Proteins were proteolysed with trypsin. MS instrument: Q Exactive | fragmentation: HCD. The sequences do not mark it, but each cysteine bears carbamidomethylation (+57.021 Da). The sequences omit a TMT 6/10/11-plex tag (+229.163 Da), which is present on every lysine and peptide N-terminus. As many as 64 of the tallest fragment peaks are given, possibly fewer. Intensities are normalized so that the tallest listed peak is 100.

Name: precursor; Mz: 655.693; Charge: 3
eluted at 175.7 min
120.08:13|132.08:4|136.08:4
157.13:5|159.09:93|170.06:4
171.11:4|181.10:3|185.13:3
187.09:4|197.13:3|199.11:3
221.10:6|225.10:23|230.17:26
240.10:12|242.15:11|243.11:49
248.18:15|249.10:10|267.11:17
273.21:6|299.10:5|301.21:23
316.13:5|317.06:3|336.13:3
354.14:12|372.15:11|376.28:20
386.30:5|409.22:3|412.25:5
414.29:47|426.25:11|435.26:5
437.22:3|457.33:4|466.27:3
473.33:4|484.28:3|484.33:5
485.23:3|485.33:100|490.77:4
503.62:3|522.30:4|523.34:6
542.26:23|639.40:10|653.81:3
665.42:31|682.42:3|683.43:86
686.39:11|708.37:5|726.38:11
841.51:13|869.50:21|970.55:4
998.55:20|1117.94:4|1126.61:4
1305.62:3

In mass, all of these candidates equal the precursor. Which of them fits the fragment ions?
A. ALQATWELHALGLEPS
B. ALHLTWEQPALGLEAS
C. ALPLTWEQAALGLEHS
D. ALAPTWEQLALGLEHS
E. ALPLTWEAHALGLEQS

Which one? D, ALAPTWEQLALGLEHS.

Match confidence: 99%
Marked peaks: LA-CO internal (157.13), imm(W) (159.09), LG internal (171.11), PT-H2O internal (181.10), LA internal (185.13), PT internal (199.11), y2-H2O (225.10), cleaved tag (230.17), QL internal (242.15), y2 (243.11), EH-H2O internal (249.10), EH internal (267.11), a1 (273.21), b1 (301.21), WE internal (316.13), y3-H2O (354.14), y3 (372.15), a2 (386.30), b2 (414.29), GLEH internal (437.22), a3 (457.33), y4 (485.23), b3 (485.33), y5 (542.26), b5-H2O (665.42), b5 (683.43), y7-H2O (708.37), y7 (726.38), a6 (841.51), b6 (869.50), a7 (970.55), b7 (998.55), b8 (1126.61)